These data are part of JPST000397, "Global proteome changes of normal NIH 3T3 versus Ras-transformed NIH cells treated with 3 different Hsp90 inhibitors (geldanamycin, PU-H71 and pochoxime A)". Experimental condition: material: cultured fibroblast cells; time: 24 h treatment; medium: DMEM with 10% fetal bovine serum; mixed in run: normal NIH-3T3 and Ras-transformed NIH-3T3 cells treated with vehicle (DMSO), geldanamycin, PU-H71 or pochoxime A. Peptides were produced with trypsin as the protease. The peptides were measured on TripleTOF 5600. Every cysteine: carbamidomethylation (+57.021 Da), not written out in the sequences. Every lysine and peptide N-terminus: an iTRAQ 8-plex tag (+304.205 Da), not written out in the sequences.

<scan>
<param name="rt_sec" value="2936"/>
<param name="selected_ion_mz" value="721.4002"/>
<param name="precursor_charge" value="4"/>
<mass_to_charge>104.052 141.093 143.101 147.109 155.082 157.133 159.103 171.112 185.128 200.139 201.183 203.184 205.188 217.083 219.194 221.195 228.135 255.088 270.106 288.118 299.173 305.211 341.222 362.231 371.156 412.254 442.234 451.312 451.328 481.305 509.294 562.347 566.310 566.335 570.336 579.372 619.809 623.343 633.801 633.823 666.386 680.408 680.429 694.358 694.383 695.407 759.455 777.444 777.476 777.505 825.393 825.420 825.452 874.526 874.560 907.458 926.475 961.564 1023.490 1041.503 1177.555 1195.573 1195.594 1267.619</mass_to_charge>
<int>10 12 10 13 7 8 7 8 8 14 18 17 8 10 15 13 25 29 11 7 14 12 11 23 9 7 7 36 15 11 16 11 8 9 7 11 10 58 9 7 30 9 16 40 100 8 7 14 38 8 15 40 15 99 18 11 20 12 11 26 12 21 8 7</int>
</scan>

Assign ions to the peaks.
y1 451.312; y2 579.372; y3 680.429; y4 777.476; y5 874.526; y6 961.564; b1 362.231; b2 509.294; b4 623.343; b5 694.383; b6 825.420; b7 926.475; b8 1041.503; y2-NH3 562.347; y4-H2O 759.455; b8-H2O 1023.490; b10-H2O 1195.573; a2 481.305; a5 666.386; internal-AL-CO 157.133; internal-AL 185.128; internal-LN-CO 200.139; internal-TD 217.083; internal-LN 228.135; internal-TDA-H2O 270.106; internal-TDA 288.118; internal-ALN 299.173; internal-ALNI 412.254; immonium M 104.052; tag ion 305.211

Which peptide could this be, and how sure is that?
{"GFGGAMTDATALNILALSPPTQK": "99%"}

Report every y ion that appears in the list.
y1, y2, y3, y4, y5 and y6.